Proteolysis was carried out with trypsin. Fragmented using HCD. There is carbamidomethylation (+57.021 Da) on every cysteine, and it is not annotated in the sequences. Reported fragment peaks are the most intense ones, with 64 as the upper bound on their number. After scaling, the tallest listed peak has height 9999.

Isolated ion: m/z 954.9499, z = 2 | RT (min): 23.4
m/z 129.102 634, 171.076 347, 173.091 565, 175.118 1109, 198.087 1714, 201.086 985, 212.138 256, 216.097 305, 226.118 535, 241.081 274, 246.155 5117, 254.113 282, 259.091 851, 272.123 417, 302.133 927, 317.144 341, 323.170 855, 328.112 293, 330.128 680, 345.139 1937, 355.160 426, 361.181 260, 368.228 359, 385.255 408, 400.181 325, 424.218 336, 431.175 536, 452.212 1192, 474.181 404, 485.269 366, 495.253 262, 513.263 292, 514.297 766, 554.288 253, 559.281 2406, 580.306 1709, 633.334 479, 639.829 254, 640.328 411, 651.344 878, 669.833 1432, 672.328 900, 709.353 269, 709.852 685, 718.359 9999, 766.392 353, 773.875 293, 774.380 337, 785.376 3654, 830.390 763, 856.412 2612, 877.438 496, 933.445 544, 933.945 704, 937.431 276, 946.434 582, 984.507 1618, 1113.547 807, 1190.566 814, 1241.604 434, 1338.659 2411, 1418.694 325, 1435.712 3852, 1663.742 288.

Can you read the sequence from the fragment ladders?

Converting the precursor at m/z 954.9499 (2+) to neutral mass gives 1907.885 Da.

y ladder (C-terminus first), start = water + proton (19.018):
y1 175.118: +156.100 = R
y2 246.155: +71.037 = A
y3 361.181: +115.026 = D
y5 559.281: +198.100 = perhaps P + T (order unknown)
y7 785.376: +226.095 = perhaps E + P (order unknown)
y8 856.412: +71.036 = A
y9 984.507: +128.095 = K
y10 1113.547: +129.040 = E
y11 1241.604: +128.057 = Q
y12 1338.659: +97.055 = P
y13 1435.712: +97.053 = P
From: last y ion; to: whole peptide (MH+); difference: 473.18 = a gap that this step does not resolve

b series, N-terminal end first, starting from the mass of a proton (1.007):
b2 216.097: +215.090 = perhaps N + T, or Q + S (order unknown)
b3 345.139: +129.042 = E
b4 474.181: +129.042 = E
b? 1663.742: +1189.561 = a gap that this step does not resolve
What is left from the last b ion to MH+ less water: 227.14 = perhaps A + R, or L/I + N, or Q + V (order unknown)

Sequence with mass gaps: {215.090}EEPPQEKA{226.095}{198.100}DAR.

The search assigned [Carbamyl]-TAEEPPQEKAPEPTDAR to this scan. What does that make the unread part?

215.090 = [Carbamyl]-TA (calculated 215.091)
226.095 = PE (calculated 226.095)
198.100 = PT (calculated 198.100)
Total: 1907.886 Da calculated, 1907.885 Da from the precursor.

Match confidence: high
Fragment assignments:
- 718.359: y13(2+)
- 246.155: y2
- 1435.712: y13
- 785.376: y7
- 856.412: y8
- 1338.659: y12
- 559.281: y5
- 345.139: b3
- 198.087: b2-18
- 580.306: int. PPQEK
- 984.507: y9
- 669.833: y12(2+)
- 452.212: int. EPPQ
- 175.118: y1
- 201.086: int. AE
- 651.344: int. PPQEKA
- 323.170: int. PPQ
- 259.091: int. EE
- 1113.547: y10
- 709.852: y13-17(2+)
- 330.128: int. AEE
- 946.434: parent-17(2+)
- 173.091: int. AE-28
- 226.118: int. PQ
- 1241.604: y11
- 355.160: int. PQE
- 474.181: b4
- 317.144: a3
- 774.380: y14-18(2+)+i
- 1418.694: y13-17
- 216.097: b2
- 773.875: y14-18(2+)
- 1663.742: b15
- 241.081: int. EE-18
- 709.353: y13-18(2+)
- 361.181: y3
- 554.288: int. PQEKA